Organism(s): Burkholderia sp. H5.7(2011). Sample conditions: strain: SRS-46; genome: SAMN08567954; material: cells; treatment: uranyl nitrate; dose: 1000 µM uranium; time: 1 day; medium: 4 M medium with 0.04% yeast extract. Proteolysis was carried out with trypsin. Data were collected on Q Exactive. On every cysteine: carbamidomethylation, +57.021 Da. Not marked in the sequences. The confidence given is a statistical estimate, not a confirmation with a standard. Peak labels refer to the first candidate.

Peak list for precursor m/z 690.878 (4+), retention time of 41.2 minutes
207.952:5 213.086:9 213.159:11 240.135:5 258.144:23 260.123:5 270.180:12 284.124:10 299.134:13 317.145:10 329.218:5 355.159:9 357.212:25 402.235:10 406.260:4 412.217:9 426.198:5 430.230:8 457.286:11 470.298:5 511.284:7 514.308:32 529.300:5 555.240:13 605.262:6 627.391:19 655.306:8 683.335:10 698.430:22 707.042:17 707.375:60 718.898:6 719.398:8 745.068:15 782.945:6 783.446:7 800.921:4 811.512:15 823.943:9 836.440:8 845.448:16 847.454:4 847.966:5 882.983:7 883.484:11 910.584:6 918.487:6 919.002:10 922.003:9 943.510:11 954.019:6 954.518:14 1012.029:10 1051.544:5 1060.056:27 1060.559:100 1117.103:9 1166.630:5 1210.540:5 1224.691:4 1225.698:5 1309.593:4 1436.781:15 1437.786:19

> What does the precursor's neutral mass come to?
Mass (neutral) 2759.483 Da, computed as (m/z − 1.00728) × 4.

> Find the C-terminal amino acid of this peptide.
Arginine (R).

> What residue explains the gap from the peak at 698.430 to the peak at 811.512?
Gap of 113.082 observed, consistent with residue mass 113.084 for leucine or isoleucine (L/I).

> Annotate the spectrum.
ion	m/z
y4	457.286
y5 +G	514.308
y6 +I	627.391
y7 +A	698.430
y8 +L	811.512
y8²⁺	406.260
y9 +V	910.584
y12 +QGE	1224.691
y14 +PD	1436.781
y14²⁺	718.898
y15²⁺ +K	782.945
y16²⁺ +E	847.454
y17²⁺ +A	882.983
y19²⁺ +AA	954.019
y21²⁺ +PD	1060.056
y21³⁺	707.042
b3 +TAS	260.123
b4 +G	317.145
b5 +I	430.230
b6 +V	529.300
y21-NH3²⁺	1051.544
b4-H2O	299.134
b5-H2O	412.217
b6-H2O	511.284
b9-H2O	836.440
a5	402.235
int. SGI-H2O	240.135
int. SGI	258.144
int. GIV	270.180
int. PDA	284.124
int. PDAA	355.159
int. SGIV	357.212
int. PDAAA	426.198
int. PDAAAE	555.240
y14²⁺ iso1	719.398
y15²⁺ iso1	783.446
y17²⁺ iso1	883.484
y12 iso1	1225.698
y14 iso1	1437.786

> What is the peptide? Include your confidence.
TASGIVIPDAAAEKPDQGEVLAIGPGKR (0.99)

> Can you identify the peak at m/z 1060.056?
m/z 1060.056 is identified as y21²⁺, representing the last 21 residues (PDAAAEKPDQGEVLAIGPGKR), charge 2+.

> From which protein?
Co-chaperonin GroES (groES, Q9ZFE1, Burkholderia cepacia), residues 21 to 48.